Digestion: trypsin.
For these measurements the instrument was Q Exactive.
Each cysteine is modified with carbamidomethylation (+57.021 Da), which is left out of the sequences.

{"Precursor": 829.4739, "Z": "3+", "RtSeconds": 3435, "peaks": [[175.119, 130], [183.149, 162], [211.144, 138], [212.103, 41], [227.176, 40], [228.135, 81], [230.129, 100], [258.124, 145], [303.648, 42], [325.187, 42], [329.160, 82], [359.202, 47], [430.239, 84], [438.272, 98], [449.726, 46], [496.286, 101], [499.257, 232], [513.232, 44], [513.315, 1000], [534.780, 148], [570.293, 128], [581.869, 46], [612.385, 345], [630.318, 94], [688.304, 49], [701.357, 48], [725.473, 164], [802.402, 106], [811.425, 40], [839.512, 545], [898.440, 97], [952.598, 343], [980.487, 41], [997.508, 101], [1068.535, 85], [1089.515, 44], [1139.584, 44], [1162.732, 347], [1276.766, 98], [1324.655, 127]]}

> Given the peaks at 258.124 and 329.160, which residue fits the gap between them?
Delta = 71.036; match: alanine (A) (residue mass 71.037).

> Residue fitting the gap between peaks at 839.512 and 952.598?
Measured gap 113.086 versus residue mass 113.084: a match to leucine or isoleucine (L/I).

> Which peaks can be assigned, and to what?
y1 = 175.119; PL-CO internal = 183.149; PL internal = 211.144; NP internal = 212.103; LL internal = 227.176; LN internal = 228.135; a2 = 230.129; b2 = 258.124; NPL internal = 325.187; b3 = 329.160; NPLL internal = 438.272; y4-NH3 = 496.286; y4 = 513.315; y10^2 = 581.869; y5 = 612.385; b7 = 688.304; y6 = 725.473; y7 = 839.512; b9 = 898.440; y8 = 952.598; b10-NH3 = 980.487; b10 = 997.508; b11 = 1068.535; b12 = 1139.584; y10 = 1162.732; y11 = 1276.766; b14 = 1324.655

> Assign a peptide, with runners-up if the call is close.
{"WAASGTNPLVAAANPLLNLVPQIR": "99%"}